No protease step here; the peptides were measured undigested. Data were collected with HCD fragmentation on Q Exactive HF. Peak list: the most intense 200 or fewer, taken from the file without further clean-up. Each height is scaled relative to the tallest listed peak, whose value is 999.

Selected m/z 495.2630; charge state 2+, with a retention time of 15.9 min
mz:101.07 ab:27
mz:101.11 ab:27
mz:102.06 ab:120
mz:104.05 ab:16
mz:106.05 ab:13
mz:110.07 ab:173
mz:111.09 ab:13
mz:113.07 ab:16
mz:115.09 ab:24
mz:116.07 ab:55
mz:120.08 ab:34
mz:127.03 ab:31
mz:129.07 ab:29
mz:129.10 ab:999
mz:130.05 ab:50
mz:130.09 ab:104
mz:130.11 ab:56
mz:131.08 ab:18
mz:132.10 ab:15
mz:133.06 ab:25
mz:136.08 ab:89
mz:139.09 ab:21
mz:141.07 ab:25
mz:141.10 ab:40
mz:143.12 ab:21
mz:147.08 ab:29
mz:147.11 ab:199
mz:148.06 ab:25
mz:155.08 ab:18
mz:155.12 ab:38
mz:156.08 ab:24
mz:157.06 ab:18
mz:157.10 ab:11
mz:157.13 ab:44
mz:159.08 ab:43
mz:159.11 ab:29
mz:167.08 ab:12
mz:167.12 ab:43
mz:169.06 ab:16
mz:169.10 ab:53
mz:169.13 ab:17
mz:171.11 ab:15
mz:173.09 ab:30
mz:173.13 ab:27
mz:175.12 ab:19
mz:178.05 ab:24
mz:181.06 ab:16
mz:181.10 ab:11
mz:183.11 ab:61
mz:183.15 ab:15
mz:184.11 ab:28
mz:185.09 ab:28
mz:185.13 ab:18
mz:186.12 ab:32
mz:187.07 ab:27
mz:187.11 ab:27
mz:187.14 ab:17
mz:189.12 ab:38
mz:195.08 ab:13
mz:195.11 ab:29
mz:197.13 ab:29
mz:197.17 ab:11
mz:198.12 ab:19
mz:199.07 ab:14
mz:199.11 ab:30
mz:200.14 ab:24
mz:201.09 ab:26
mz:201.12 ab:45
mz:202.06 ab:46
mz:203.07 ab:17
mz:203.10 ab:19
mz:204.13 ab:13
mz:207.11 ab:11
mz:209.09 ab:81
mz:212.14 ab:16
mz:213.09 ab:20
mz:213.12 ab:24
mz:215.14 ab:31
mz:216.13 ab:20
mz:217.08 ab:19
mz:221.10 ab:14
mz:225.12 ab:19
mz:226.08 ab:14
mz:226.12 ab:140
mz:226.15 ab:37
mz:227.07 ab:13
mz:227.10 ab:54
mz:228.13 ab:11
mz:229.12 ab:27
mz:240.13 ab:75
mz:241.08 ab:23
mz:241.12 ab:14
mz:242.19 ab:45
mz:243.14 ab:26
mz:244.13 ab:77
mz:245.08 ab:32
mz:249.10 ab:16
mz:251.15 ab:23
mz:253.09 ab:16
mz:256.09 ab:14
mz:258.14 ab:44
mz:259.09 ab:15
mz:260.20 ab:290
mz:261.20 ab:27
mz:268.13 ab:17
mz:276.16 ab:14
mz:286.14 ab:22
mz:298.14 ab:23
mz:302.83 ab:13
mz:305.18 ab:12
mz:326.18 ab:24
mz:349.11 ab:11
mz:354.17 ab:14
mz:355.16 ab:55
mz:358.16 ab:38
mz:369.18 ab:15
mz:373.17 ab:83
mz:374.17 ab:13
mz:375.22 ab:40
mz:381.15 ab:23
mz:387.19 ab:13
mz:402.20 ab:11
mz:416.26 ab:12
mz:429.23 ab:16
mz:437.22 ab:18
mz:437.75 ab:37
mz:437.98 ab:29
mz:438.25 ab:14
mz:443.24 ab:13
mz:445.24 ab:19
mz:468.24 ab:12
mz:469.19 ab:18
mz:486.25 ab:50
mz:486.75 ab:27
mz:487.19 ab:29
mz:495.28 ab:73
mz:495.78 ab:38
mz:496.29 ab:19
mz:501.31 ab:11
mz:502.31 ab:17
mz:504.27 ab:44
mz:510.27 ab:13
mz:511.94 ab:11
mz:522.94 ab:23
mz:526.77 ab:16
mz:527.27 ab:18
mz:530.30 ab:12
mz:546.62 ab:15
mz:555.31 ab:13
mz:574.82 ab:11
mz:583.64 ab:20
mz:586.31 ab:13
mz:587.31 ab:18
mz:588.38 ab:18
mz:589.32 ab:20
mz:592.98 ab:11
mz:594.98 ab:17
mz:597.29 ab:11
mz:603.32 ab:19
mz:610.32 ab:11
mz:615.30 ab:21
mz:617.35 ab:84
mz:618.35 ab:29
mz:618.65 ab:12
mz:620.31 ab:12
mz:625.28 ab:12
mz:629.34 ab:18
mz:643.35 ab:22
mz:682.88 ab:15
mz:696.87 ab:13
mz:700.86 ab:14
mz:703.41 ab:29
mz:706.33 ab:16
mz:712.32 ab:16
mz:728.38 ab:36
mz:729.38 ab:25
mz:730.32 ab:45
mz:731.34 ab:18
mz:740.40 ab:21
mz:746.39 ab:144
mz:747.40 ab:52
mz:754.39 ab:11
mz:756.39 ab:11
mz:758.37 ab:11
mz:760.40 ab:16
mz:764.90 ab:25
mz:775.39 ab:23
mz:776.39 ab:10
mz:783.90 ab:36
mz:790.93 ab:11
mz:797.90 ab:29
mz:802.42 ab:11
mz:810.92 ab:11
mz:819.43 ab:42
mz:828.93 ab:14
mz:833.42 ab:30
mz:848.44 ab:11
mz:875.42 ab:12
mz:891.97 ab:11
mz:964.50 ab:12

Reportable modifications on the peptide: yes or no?
No, nothing to report.

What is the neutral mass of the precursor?
Subtract 1.00728 from the m/z and multiply the result by 2: 988.511 Da.

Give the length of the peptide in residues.
Length: 8 residues.

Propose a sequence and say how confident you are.
#1 DKEIEDLK (confidence 0.99)

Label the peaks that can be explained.
101.11 (K immonium), 102.06 (E immonium), 129.10 (y1-H2O), 130.09 (y1-NH3), 130.11 (y1-H2O 13C), 147.11 (y1), 216.13 (a2), 226.12 (b2-H2O), 227.10 (b2-NH3), 242.19 (y2-H2O), 244.13 (b2), 260.20 (y2), 261.20 (y2 13C), 355.16 (b3-H2O), 358.16 (int IED), 373.17 (b3), 374.17 (b3 13C), 375.22 (y3), 429.23 (y7-NH3^2), 437.75 (y7^2), 438.25 (y7^2 13C), 468.24 (b4-H2O), 486.25 (b4), 486.75 (parent-NH3^2), 504.27 (y4), 597.29 (b5-H2O), 615.30 (b5), 617.35 (y5), 618.35 (y5 13C), 712.32 (b6-H2O), 728.38 (y6-H2O), 730.32 (b6), 746.39 (y6), 747.40 (y6 13C)

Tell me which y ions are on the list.
y1, y2, y3, y4, y5, y6 and y7.

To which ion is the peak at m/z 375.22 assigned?
The signal at m/z 375.22 corresponds to y3, namely the last 3 residues (DLK), charge 1+.

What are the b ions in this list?
b2, b3, b4, b5 and b6.